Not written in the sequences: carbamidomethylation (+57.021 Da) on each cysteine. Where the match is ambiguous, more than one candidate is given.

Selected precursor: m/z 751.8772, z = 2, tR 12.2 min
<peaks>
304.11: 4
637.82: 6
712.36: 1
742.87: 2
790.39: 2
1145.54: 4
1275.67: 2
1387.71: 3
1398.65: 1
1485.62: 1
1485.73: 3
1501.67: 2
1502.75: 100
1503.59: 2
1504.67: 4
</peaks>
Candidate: DLKPQMSAAEVADK - 60%
Identified fragments: {"637.82": "y12 2+", "742.87": "parent-H2O 2+", "790.39": "y8", "1387.71": "y13", "1502.75": "parent"}

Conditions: The sample analysed here came from Akkermansia muciniphila ATCC BAA-835. Conditions of this sample: strain: ATCC BAA-835; treatment: monoculture; medium: BHI base medium; material: cell pellet; time: 24 h. Cleavage enzyme: trypsin. Recorded on timsTOF Pro.